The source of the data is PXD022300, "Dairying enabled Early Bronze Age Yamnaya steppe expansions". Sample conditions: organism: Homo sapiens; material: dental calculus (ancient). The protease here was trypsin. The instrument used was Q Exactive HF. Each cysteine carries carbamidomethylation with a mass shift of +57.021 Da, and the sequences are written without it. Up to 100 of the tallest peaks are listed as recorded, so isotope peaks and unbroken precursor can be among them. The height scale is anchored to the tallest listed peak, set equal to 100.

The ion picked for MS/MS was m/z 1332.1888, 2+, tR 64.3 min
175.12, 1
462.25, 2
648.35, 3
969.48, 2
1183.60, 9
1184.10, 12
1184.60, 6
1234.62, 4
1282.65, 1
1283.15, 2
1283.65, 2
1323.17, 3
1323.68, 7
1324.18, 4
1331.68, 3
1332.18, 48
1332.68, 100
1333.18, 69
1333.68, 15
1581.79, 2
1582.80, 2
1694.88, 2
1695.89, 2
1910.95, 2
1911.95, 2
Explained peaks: {"462.25": "y4", "648.35": "y6 +SV", "1581.79": "y14", "1694.88": "y15 +L", "1910.95": "y17 +TD", "1282.65": "y24 2+", "969.48": "b10", "1323.17": "prec-H2O 2+", "1323.68": "prec-NH3 2+", "1332.18": "prec 2+", "1283.15": "y24 2+ M+1", "1283.65": "y24 2+ M+2", "1324.18": "prec-NH3 2+ M+1", "1332.68": "prec 2+ M+1", "1333.18": "prec 2+ M+2", "1333.68": "prec 2+ M+3", "1582.80": "y14 M+1", "1695.89": "y15 M+1", "1911.95": "y17 M+1"}
ID: VPTPTGSLTDLTFQ[+0.9840]AEKEVSVESVK - 0.65 / something else - 0.35